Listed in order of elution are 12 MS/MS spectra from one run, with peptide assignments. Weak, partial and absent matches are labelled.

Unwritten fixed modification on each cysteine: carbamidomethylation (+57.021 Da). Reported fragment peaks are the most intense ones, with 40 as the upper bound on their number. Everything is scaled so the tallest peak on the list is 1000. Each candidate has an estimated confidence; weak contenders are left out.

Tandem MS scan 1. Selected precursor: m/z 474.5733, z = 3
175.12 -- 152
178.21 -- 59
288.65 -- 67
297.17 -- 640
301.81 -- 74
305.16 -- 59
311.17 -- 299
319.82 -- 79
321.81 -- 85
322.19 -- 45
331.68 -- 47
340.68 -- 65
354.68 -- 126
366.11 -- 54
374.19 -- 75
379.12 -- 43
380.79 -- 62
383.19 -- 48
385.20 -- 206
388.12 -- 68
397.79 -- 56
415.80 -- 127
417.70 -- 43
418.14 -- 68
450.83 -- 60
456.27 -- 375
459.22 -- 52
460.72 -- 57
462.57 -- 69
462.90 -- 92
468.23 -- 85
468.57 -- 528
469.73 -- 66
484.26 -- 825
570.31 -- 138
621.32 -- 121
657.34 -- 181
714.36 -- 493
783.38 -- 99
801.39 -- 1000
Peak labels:
- y1 +R, 175.12
- y2 +F, 322.19
- y4 +TF, 570.31
- y5 +S, 657.34
- y6 +G, 714.36
- y7 +S, 801.39
- y8^2+ +H, 469.73
- b3 +NRN, 385.20
- b4 +V, 484.26
- b5 +H, 621.32
- b5^2+, 311.17
- b6^2+ +S, 354.68
- b7^2+ +G, 383.19
- y2-NH3, 305.16
- y7-H2O, 783.38
- y8-H2O^2+, 460.72
- b7-H2O^2+, 374.19
- b8-H2O^2+, 417.70
- b9-H2O^2+, 468.23
- a4, 456.27
- precursor-H2O^3+, 468.57
First choice: NRNVHSGSTFFR
Probability correct: 0.99

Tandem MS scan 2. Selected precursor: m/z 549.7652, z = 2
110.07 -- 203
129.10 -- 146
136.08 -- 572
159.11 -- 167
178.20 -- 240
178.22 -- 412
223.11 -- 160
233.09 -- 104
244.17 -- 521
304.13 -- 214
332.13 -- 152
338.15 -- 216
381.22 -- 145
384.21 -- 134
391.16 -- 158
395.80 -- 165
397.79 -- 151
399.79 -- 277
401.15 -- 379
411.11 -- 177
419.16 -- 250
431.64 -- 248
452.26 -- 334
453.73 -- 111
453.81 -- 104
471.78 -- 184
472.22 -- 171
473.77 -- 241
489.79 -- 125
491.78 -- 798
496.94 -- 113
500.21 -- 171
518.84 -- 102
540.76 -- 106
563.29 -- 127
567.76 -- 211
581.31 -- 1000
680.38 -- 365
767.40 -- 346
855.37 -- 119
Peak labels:
- y2 +PK, 244.17
- y3 +H, 381.22
- y4 +A, 452.26
- y5 +E, 581.31
- y6 +V, 680.38
- y7 +S, 767.40
- y7^2+, 384.21
- b3 +[Gln->pyro-Glu]-QGY, 332.13
- b4 +S, 419.16
- b8, 855.37
- y1-H2O, 129.10
- y5-H2O, 563.29
- b4-H2O, 401.15
- b5-H2O, 500.21
- a3, 304.13
- a4, 391.16
- precursor-H2O^2+, 540.76
- internal EAH, 338.15
- imm(H), 110.07
- imm(Y), 136.08
First choice: [Gln->pyro-Glu]-QGYSVEAHPK
Probability correct: 0.99

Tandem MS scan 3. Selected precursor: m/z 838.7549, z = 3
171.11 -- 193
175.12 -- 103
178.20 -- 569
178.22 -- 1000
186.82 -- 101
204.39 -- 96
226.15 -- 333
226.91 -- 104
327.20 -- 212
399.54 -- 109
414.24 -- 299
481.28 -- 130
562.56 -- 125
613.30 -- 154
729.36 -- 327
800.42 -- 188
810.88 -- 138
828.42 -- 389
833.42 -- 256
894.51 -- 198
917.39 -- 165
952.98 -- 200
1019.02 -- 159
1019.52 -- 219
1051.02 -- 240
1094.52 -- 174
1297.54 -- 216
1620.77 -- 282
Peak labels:
- y8, 917.39
- y11 +NEH, 1297.54
- y14 +PIL, 1620.77
- y14^2+, 810.88
- y19^2+, 1051.02
- b3 +TPK, 327.20
- b4 +S, 414.24
- b9, 894.51
- y19-CH4SO^2+, 1019.02
- a2, 171.11
- internal PVGVQ, 481.28
- y19-CH4SO^2+ M+1, 1019.52
First choice: TPKSPVGVQPILNEHTFCAGM[Oxidation]SK
Probability correct: 0.60
Other possibilities: something else (prob. 0.40)

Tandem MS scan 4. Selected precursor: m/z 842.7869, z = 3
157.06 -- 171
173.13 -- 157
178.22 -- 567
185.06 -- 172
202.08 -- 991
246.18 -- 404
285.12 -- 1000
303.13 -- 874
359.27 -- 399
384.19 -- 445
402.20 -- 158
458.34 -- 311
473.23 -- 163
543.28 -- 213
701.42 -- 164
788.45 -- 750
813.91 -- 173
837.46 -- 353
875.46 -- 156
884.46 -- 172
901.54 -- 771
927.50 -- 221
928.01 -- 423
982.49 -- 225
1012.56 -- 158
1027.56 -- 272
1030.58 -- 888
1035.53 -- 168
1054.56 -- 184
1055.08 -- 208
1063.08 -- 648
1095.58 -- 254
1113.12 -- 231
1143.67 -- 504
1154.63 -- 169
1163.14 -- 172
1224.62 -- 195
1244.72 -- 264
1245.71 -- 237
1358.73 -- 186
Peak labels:
- y2 +VK, 246.18
- y3 +I, 359.27
- y4 +V, 458.34
- y6 +NE, 701.42
- y7 +S, 788.45
- y8 +L, 901.54
- y9 +E, 1030.58
- y10 +L, 1143.67
- y11 +T, 1244.72
- y12 +N, 1358.73
- y16^2+, 927.50
- y18^2+ +SL, 1027.56
- y19^2+ +A, 1063.08
- y21^2+ +TV, 1163.14
- b2 +SN, 202.08
- b3 +T, 303.13
- b4 +V, 402.20
- b5 +A, 473.23
- y9-H2O, 1012.56
- y19-NH3^2+, 1054.56
- y21-NH3^2+, 1154.63
- b2-NH3, 185.06
- b3-H2O, 285.12
- b4-H2O, 384.19
- y16^2+ M+1, 928.01
First choice: SNTVASLHTEKNTLELSNEVIVK
Probability correct: 0.99

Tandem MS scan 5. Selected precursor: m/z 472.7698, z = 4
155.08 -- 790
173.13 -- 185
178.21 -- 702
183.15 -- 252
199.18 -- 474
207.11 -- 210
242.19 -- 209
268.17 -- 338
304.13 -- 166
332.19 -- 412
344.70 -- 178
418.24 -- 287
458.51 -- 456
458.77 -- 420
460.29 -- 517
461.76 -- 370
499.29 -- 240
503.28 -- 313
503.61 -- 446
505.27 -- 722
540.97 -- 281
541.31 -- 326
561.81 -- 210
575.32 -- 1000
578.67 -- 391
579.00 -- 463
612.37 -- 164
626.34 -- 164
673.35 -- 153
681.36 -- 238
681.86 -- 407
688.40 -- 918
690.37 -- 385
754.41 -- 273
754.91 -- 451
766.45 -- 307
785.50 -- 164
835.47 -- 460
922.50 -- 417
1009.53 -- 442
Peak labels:
- y3 +GQK, 332.19
- y4 +K, 460.29
- y5 +D, 575.32
- y6 +I, 688.40
- y6^2+, 344.70
- y7 +F, 835.47
- y7^2+, 418.24
- y8 +S, 922.50
- y8^2+, 461.76
- y9 +S, 1009.53
- y9^2+, 505.27
- y10^2+ +L, 561.81
- y11^2+ +E, 626.34
- y12^2+ +Q, 690.37
- y13^2+ +K, 754.41
- y13^3+, 503.28
- y14^3+ +L, 540.97
- y15^3+ +L, 578.67
- y16^4+ +P, 458.51
- b2 +GP, 155.08
- b3 +L, 268.17
- b7, 766.45
- y12-H2O^2+, 681.36
- y12-NH3^2+, 681.86
- internal LK, 242.19
- internal LKQE, 499.29
- y16^4+ M+1, 458.77
- y13^3+ M+1, 503.61
- y14^3+ M+1, 541.31
- y15^3+ M+1, 579.00
- y13^2+ M+1, 754.91
First choice: GPLLKQELSSFIDKGQK
Probability correct: 0.99

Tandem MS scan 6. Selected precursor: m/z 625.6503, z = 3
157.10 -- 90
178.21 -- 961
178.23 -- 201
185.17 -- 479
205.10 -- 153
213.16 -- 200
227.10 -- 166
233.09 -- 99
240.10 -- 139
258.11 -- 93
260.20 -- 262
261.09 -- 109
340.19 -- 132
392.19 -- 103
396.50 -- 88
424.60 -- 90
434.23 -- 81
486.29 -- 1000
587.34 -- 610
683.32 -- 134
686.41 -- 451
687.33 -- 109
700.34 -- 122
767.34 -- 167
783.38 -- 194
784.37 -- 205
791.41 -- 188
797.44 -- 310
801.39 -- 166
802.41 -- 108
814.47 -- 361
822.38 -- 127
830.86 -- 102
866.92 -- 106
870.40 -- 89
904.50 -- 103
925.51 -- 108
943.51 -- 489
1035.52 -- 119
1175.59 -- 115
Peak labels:
- y2 +LK, 260.20
- y4 +PE, 486.29
- y5 +T, 587.34
- y6 +V, 686.41
- y7 +Q, 814.47
- y8 +E, 943.51
- y10 +TM, 1175.59
- b2 +VI, 213.16
- b7, 700.34
- b8 +T, 801.39
- y7-NH3, 797.44
- b7-NH3, 683.32
- b8-H2O, 783.38
- b8-NH3, 784.37
- a2, 185.17
- internal TM-CO, 205.10
- internal PE, 227.10
- internal TM, 233.09
- internal EQ-H2O, 240.10
- internal EQ, 258.11
- internal ME, 261.09
- internal PEL, 340.19
First choice: VIGNMGQTMEQVTPELK
Probability correct: 0.99

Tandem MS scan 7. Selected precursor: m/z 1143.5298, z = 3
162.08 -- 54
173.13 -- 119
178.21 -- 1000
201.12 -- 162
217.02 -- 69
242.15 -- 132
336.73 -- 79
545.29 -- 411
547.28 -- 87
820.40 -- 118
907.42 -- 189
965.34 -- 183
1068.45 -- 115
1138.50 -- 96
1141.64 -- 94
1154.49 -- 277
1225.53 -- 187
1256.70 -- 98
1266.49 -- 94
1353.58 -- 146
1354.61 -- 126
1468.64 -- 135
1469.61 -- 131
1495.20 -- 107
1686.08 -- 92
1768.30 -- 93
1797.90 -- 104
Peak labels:
- y4, 545.29
- y7 +SST, 820.40
- y8 +S, 907.42
- y10 +SC, 1154.49
- y11 +A, 1225.53
- y12 +Q, 1353.58
- y13 +D, 1468.64
- b2 +SL, 201.12
- b12, 1256.70
- a2, 173.13
- internal LQ, 242.15
First choice: SLLQPNKFGGTICSGDVWDQASCSSSTPCIR
Probability correct: 0.90

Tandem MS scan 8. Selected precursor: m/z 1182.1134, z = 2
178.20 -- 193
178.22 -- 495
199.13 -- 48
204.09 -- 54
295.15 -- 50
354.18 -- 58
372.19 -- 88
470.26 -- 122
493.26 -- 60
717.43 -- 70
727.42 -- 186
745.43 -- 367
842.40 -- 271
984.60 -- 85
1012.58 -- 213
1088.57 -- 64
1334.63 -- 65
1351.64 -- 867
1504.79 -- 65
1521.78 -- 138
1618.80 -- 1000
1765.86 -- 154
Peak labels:
- y7, 842.40
- y12, 1351.64
- y15 +PGI, 1618.80
- y16 +F, 1765.86
- b4, 470.26
- b6 +KF, 745.43
- b9 +PGI, 1012.58
- y2-NH3, 295.15
- y12-NH3, 1334.63
- b6-H2O, 727.42
- b14-NH3, 1504.79
- a6, 717.43
- internal QDK, 372.19
First choice: LLQDKFPGIPSPLDAAVECHR
Probability correct: 0.90

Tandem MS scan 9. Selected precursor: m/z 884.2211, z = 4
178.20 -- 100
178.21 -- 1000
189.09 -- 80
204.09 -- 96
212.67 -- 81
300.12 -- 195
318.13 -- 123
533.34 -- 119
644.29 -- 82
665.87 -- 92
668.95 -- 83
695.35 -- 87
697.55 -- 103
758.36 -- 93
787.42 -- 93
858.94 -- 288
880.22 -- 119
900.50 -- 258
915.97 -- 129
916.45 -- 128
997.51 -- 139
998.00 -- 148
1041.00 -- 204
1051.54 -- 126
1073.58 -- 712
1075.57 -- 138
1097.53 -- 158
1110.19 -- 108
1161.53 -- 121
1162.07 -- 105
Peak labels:
- y5, 533.34
- y10, 1073.58
- y16^2+, 858.94
- y17^2+ +N, 915.97
- y19^2+ +SY, 1041.00
- y20^2+ +L, 1097.53
- b2 +TS, 189.09
- b3 +E, 318.13
- b7, 787.42
- b8 +I, 900.50
- b3-H2O, 300.12
First choice: TSEVKELIKAIQLSYNPDESSKPNTIDTATLK
Probability correct: 0.90

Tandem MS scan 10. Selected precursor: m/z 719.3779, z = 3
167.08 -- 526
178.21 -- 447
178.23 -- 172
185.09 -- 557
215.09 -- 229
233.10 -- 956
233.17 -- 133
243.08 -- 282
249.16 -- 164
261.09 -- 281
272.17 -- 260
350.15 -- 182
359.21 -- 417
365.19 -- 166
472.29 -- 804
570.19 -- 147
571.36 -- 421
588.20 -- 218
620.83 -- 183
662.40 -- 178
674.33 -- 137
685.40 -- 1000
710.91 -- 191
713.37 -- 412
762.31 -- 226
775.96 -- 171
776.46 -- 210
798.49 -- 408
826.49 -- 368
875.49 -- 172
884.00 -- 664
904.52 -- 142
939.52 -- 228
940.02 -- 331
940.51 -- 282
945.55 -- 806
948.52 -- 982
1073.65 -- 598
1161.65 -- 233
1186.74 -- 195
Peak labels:
- y2 +PR, 272.17
- y3 +S, 359.21
- y4 +L, 472.29
- y5 +V, 571.36
- y6 +N, 685.40
- y7 +L, 798.49
- y8 +F, 945.55
- y9 +K, 1073.65
- y10 +L, 1186.74
- y11^2+ +H, 662.40
- y13^2+ +LN, 775.96
- y14^2+ +T, 826.49
- y15^2+ +D, 884.00
- y16^2+ +E, 948.52
- b2 +EM, 261.09
- y12-NH3^2+, 710.91
- y15-NH3^2+, 875.49
- y16-H2O^2+, 939.52
- b2-H2O, 243.08
- b5-H2O, 588.20
- a2, 233.10
- precursor-H2O^3+, 713.37
- internal SP-H2O, 167.08
- internal SP, 185.09
- internal LNH, 365.19
- y13^2+ M+1, 776.46
- y16-H2O^2+ M+1, 940.02
First choice: EMEDTLNHLKFLNVLSPR
Probability correct: 0.99

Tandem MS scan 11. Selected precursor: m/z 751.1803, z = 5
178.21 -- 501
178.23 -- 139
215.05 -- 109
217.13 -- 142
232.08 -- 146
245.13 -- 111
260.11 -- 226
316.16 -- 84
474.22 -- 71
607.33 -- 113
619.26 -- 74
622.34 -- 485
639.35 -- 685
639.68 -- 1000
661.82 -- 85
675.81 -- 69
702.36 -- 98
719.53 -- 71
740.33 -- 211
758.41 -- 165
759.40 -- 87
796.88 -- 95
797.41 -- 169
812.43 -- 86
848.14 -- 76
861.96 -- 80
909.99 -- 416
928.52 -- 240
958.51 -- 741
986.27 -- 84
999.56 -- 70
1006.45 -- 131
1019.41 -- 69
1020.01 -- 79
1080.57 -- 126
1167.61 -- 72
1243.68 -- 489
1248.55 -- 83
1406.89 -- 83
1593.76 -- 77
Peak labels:
- y6, 812.43
- y16^2+, 909.99
- y17^2+ +P, 958.51
- y17^3+, 639.35
- y19^2+ +PF, 1080.57
- y20^3+ +L, 758.41
- b2 +AC, 232.08
- b9, 1006.45
- b12^2+ +SSG, 619.26
- b13^2+ +L, 675.81
- b14^2+ +E, 740.33
- b15^2+ +L, 796.88
- y17^3+ M+1, 639.68
First choice: ACPSHQPDISSGLELPFPPGAPTLDNIKNICHLR
Probability correct: 0.90

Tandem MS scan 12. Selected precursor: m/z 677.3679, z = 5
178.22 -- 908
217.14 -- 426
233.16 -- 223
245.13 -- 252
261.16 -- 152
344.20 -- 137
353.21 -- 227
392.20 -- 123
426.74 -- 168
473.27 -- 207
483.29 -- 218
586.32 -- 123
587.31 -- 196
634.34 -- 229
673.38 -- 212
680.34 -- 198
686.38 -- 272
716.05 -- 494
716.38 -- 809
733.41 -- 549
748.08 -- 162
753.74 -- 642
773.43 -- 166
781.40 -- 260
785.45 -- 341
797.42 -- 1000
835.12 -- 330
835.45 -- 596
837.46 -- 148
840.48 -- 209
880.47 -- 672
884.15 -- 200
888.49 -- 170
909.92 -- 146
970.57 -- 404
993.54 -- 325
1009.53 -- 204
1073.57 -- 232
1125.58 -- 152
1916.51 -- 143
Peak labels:
- y4, 473.27
- y5 +N, 587.31
- y6 +V, 686.38
- y7 +V, 785.45
- y9 +GK, 970.57
- y14^2+, 773.43
- y19^2+, 1073.57
- y19^3+, 716.05
- y20^3+ +I, 753.74
- y21^3+ +M, 797.42
- y22^3+ +L, 835.12
- y23^3+ +F, 884.15
- b5, 634.34
- b6 +V, 733.41
- b7 +F, 880.47
- b6-NH3, 716.38
- internal LM-CO, 217.14
- internal LM, 245.13
- internal FLM, 392.20
- y22^3+ M+1, 835.45
First choice: FNKPFVFLMIEQNTKSPLFMGKVVNPTQK
Probability correct: 0.90

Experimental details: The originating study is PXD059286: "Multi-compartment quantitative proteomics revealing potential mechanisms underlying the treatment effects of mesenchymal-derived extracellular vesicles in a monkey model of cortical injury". Sample from Macaca mulatta. High Select depletion of abundant plasma proteins, detergent-cocktail extraction, precipitation and on-pellet trypsin digestion (SEPOD); nano-LC on 65 cm CSH C18 column, 180 min gradient, Orbitrap Fusion Lumos DDA, 240k MS1, HCD MS2 in Orbitrap. Recorded for this sample: material: depleted plasma; health: cortical injury of primary motor cortex; time: 14 days after injury (before second infusion). Proteins were cut into peptides with trypsin. Instrument: Orbitrap Fusion Lumos; fragmentation: HCD.